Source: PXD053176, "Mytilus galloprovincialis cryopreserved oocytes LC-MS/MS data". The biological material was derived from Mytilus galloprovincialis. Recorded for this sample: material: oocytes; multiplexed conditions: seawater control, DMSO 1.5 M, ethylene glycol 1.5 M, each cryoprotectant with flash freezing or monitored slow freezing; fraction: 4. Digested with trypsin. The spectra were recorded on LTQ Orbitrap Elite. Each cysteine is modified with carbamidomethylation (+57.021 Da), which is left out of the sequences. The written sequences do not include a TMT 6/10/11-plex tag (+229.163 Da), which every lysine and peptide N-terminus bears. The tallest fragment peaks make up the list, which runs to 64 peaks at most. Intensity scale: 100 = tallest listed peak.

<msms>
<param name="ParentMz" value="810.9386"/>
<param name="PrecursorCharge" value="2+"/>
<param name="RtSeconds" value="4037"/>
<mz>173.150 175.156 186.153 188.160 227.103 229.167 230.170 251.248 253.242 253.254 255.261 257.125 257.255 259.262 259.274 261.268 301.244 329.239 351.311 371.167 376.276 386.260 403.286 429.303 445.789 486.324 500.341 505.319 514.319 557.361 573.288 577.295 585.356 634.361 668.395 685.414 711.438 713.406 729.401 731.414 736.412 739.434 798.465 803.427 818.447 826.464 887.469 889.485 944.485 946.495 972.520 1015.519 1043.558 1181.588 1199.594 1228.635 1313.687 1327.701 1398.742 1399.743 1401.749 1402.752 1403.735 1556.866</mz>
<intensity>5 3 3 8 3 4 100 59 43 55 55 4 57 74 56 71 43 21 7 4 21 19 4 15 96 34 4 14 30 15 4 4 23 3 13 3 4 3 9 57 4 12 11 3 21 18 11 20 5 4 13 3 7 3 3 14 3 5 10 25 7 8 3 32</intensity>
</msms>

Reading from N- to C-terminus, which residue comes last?
It is lysine (K).

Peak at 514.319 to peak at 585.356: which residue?
A gap of 71.037 fits alanine (A), residue mass 71.037.

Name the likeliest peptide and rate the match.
{"VGQAM(ox)ASPEEK": "99%"}

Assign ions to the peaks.
230.170 [intact tag] | 257.125 [internal-GQA] | 301.244 [a1] | 329.239 [b1] | 376.276 [y1] | 386.260 [b2] | 486.324 [a3] | 505.319 [y2] | 514.319 [b3] | 557.361 [a4] | 585.356 [b4] | 634.361 [y3] | 668.395 [b5-CH4SO] | 713.406 [y4-H2O] | 731.414 [y4] | 739.434 [b6-CH4SO] | 803.427 [b6] | 818.447 [y5] | 826.464 [b7-CH4SO] | 889.485 [y6] | 972.520 [y7-CH4SO] | 1043.558 [y8-CH4SO] | 1228.635 [y10-CH4SO]